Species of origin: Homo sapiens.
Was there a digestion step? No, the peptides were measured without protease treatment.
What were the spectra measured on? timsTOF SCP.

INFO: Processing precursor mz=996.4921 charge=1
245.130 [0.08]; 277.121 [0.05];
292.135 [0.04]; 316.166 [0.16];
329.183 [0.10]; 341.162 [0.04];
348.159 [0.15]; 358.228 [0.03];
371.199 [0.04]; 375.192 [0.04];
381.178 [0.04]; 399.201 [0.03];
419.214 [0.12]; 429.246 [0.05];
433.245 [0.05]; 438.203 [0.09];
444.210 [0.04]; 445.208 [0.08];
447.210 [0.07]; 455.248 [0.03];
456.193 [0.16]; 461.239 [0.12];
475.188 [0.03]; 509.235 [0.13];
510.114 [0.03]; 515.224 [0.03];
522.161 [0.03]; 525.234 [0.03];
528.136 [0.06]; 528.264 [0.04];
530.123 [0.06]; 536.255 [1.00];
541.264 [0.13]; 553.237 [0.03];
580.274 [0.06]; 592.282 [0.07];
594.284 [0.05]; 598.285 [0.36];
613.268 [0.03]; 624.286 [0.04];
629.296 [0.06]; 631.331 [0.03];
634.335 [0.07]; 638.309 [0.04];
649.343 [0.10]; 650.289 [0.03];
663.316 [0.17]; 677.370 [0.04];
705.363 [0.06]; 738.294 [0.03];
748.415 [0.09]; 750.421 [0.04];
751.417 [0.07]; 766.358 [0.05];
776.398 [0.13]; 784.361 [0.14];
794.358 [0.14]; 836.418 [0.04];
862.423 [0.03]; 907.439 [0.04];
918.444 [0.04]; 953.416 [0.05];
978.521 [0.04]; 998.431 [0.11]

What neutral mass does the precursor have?
995.485 Da, which is the difference m/z − 1.00728 multiplied by 1.

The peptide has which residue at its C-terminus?
It is alanine (A).

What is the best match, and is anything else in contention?
FEALPFAMA - 99%

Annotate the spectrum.
536.255: y5+ | 316.166: internal PFA | 348.159: b3+ | 776.398: b7+ | 461.239: b4+ | 649.343: y6+ | 748.415: a7+ | 447.210: internal PFAM | 705.363: b6+ | 429.246: internal ALPF | 433.245: a4+ | 277.121: b2+ | 292.135: y3+ | 907.439: b8+ | 677.370: a6+

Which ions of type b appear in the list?
b2, b3, b4, b6, b7 and b8.